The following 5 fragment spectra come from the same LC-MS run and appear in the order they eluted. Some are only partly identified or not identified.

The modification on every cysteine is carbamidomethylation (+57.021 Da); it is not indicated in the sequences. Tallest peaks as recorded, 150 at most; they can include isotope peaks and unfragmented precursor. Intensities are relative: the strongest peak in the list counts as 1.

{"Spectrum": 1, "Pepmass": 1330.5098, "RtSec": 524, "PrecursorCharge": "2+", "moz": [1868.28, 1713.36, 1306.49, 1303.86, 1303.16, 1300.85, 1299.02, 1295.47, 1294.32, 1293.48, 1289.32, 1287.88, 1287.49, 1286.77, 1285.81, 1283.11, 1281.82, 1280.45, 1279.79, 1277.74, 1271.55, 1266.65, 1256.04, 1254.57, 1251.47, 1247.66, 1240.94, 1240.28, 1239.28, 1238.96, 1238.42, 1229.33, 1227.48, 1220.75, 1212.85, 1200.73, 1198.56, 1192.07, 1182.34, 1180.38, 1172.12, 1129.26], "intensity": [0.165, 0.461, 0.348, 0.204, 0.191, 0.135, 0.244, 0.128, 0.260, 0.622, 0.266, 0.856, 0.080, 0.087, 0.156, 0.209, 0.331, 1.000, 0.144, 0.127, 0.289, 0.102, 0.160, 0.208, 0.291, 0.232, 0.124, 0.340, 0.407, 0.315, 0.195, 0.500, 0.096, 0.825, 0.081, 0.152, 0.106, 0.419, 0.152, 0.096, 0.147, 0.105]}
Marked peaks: none
Top hit: unassigned

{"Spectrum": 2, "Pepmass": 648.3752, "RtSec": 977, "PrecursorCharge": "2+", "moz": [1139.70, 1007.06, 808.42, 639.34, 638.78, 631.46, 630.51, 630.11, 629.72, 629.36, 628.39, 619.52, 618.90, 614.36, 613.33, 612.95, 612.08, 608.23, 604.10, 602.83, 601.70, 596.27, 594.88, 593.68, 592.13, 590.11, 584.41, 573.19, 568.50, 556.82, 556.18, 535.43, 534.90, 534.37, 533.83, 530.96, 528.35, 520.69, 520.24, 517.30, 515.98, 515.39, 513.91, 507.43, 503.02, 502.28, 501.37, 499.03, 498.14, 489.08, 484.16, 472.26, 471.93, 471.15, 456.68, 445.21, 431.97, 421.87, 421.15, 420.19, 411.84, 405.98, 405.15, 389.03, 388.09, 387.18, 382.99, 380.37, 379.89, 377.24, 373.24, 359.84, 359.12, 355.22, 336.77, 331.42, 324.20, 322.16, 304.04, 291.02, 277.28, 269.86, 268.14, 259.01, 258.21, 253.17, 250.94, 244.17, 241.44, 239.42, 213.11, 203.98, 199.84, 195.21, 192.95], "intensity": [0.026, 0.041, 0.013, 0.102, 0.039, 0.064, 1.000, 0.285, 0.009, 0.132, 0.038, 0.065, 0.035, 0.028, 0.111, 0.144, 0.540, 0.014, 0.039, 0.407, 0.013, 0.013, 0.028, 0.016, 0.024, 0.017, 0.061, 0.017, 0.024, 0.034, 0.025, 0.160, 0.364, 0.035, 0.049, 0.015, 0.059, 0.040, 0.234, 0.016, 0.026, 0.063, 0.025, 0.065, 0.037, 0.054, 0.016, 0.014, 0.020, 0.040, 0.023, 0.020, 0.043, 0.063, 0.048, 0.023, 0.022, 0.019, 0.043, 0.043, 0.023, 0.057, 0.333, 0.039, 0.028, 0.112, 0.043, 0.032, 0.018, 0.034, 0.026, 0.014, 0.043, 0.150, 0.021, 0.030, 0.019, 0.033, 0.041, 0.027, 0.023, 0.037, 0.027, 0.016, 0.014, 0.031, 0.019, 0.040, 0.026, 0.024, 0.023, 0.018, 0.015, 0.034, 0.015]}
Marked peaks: none
Top hit: not identified

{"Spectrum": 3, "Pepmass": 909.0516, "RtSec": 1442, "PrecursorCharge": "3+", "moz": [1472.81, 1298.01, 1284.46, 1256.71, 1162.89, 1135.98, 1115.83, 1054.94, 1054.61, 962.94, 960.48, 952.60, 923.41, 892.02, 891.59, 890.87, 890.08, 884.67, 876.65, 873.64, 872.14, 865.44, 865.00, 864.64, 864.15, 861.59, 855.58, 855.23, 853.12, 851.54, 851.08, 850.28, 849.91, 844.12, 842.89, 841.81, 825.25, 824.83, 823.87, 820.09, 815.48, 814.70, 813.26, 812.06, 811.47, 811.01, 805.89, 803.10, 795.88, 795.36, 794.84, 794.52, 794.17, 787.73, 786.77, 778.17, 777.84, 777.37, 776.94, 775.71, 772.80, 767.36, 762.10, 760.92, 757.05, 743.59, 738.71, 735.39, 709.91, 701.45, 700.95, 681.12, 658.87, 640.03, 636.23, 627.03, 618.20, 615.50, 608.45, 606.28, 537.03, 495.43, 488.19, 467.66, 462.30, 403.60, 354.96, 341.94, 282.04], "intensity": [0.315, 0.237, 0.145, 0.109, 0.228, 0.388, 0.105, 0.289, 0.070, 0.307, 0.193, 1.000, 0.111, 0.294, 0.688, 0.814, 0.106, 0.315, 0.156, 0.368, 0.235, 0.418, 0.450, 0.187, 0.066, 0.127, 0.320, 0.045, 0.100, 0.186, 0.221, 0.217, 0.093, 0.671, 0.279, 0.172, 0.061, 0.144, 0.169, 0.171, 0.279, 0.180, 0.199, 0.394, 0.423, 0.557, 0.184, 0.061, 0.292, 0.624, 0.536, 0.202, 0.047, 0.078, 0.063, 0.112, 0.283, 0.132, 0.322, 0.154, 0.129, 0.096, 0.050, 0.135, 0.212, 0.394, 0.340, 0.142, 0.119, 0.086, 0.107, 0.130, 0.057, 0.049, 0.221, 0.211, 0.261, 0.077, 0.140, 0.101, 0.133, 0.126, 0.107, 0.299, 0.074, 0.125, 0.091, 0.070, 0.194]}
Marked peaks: none
Top hit: none found

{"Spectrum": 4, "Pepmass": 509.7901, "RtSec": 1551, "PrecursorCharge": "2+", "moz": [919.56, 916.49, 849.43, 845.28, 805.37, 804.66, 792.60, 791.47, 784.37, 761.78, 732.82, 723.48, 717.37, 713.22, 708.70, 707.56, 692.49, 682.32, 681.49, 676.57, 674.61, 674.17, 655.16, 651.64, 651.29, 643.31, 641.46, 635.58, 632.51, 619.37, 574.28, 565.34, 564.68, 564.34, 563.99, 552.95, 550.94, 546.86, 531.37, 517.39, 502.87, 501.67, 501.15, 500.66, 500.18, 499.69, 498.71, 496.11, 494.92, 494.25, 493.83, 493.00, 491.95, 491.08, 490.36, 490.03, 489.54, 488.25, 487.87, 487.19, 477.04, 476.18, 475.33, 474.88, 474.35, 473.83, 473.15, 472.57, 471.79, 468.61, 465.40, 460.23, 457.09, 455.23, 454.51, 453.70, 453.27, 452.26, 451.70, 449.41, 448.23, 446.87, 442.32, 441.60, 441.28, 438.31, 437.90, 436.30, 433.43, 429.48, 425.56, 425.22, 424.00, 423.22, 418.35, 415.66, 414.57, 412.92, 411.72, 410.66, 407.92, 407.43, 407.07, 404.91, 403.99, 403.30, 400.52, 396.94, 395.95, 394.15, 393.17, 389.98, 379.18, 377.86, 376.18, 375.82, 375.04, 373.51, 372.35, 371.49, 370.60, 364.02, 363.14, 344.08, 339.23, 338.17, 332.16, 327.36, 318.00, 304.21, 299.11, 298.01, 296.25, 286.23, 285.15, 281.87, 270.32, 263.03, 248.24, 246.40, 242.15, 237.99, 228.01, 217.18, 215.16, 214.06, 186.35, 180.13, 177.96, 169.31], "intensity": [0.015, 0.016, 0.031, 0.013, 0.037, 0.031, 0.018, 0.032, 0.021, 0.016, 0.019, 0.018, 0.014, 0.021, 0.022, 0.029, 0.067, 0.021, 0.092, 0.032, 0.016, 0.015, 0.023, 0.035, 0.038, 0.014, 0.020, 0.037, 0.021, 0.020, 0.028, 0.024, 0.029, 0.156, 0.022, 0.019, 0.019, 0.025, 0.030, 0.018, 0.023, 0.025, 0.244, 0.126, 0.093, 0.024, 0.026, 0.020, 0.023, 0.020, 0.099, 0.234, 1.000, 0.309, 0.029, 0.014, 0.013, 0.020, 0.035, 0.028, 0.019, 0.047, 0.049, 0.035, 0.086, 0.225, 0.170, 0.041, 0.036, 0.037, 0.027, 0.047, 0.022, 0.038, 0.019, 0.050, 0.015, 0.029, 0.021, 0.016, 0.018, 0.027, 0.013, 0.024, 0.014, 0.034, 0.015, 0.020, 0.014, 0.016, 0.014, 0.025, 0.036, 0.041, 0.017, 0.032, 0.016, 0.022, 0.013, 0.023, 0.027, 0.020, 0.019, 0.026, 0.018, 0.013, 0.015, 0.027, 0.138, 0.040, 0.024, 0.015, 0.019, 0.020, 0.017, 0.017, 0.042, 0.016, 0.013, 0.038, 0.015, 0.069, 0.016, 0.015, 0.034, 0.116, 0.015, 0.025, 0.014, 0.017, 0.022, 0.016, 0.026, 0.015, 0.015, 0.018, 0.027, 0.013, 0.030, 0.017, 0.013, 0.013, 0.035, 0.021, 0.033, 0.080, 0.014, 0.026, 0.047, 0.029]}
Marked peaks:
- 501.15: p-18(2+)
- 564.34: y4
- 338.17: y2
- 681.49: b6
- 692.49: y5
- 438.31: b4-17
- 327.36: b3
- 682.32: b6 M+1
Top hit: VNLKPEYR
Assignment confidence: 0.70

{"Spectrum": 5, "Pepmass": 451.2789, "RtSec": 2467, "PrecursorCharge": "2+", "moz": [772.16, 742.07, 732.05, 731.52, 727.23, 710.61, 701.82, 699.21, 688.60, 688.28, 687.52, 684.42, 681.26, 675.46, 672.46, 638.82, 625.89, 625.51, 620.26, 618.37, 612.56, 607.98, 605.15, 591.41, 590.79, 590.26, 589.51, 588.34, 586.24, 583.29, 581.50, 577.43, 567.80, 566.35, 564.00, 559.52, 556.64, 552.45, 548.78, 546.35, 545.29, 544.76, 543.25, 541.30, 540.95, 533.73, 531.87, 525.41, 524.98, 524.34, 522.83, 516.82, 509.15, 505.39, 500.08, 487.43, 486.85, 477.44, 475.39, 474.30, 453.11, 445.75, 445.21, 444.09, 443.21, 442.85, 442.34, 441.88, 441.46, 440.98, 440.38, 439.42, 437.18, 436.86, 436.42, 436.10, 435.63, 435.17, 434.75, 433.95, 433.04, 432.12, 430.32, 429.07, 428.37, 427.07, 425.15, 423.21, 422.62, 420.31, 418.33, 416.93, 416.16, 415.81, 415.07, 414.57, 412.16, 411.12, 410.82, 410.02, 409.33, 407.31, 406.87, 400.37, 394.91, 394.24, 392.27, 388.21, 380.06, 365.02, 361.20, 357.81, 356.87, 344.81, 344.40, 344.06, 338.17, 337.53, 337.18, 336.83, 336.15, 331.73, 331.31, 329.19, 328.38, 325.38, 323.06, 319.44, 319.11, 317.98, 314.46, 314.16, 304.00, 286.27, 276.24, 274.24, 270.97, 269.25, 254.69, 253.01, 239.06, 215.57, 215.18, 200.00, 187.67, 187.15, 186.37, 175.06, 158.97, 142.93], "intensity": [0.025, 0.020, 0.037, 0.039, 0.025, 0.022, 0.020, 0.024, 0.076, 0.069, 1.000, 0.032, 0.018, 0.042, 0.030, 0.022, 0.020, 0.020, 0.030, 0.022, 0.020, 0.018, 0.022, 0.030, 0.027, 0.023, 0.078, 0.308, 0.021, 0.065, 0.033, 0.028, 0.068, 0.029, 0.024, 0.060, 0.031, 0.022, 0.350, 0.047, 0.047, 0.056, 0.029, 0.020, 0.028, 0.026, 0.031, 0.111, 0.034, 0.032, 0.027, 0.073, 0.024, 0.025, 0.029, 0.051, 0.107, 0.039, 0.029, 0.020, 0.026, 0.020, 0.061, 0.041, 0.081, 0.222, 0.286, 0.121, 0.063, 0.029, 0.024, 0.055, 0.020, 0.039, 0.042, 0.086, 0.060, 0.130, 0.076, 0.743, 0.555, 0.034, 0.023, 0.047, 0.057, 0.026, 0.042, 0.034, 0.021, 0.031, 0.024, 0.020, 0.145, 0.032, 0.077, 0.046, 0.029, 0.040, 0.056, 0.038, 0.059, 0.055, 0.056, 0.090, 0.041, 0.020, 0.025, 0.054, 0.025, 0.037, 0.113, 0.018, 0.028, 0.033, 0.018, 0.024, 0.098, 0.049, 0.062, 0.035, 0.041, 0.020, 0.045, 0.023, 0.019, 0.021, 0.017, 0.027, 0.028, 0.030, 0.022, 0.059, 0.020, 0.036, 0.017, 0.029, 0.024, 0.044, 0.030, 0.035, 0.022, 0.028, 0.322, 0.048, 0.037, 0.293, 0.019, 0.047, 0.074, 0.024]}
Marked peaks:
- 687.52: y6
- 215.18: b2
- 588.34: y5
- 187.15: a2
- 442.34: p-18(2+)
- 361.20: y3
- 589.51: y5 M+1
- 175.06: y1
- 274.24: y2
Top hit: TLVNLSVR
Assignment confidence: 0.80

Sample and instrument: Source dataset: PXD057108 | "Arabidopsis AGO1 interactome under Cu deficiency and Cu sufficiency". Sample: Arabidopsis thaliana. Sample conditions: strain: Col-0; material: seedlings; time: 12 days growth; extract: Strep-Tactin affinity purification of TST-AGO1 complexes. For digestion, trypsin was used. These are CID spectra acquired on Orbitrap Fusion. Fragment tolerance: 0.5 m/z.